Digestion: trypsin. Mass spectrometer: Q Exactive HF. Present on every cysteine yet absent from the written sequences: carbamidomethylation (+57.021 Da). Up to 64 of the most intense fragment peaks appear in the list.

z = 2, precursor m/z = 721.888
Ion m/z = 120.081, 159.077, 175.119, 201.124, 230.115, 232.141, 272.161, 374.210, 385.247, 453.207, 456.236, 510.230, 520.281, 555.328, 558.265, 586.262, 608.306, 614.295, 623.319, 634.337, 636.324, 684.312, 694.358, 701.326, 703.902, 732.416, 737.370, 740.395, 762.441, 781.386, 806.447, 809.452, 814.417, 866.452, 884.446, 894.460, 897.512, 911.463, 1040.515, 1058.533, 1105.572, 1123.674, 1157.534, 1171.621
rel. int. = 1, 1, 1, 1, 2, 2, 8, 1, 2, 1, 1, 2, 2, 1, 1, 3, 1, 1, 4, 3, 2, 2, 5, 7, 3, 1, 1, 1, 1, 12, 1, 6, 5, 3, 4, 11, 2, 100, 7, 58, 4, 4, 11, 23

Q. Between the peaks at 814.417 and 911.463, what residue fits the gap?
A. The separation is 97.046, consistent with proline (P) at residue mass 97.053.

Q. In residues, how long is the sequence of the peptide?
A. Peptide length = 12 residues.

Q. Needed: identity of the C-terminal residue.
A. Residue: arginine (R).

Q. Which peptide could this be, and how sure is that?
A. SALLFPLSFYER [firm]

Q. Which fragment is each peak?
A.
175.12,y1
614.30,y4
701.33,y5
814.42,y6
911.46,y7
456.24,y7++
1058.53,y8
1171.62,y9
159.08,b2
272.16,b3
385.25,b4
1040.52,y8-H2O
634.34,y10-NH3++
201.12,int. LS
608.31,int. PLSFY
120.08,imm. F
Another precursor seems to contribute: SVDFHPTEPFLLSALYDGR, 3+, precursor 722.03. Ions: y2 232.14, y4 510.23, b5 586.26, y5 623.32, y6 694.36, y7 781.39, b10 1157.53